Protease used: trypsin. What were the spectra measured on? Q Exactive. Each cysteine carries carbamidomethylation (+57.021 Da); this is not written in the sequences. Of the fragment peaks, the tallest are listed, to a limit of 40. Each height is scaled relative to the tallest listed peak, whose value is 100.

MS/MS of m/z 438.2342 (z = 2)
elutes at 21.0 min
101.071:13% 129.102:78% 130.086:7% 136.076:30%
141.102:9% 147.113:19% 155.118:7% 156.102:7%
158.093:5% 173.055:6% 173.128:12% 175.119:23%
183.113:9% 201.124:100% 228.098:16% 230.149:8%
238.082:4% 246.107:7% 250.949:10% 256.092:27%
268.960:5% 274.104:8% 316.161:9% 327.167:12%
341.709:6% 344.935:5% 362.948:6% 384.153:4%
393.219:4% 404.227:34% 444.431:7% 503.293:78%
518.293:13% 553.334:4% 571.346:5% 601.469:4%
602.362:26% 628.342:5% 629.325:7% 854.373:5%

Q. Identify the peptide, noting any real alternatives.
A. DGTVVASAR [99%]

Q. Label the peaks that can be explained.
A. 158.093 (y1-NH3), 173.055 (b2), 175.119 (y1), 246.107 (a3), 256.092 (b3-H2O), 274.104 (b3), 316.161 (y3-NH3), 404.227 (y4), 503.293 (y5), 602.362 (y6)

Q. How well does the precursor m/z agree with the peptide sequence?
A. Calculated m/z 438.2327 implies an error of +3.4 ppm.

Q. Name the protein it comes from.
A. Acetyltransferase, GNAT family (FUT82_00165, A0A0B7GYB2, Treponema phagedenis), residues 59 to 67.

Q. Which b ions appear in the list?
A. b2 and b3.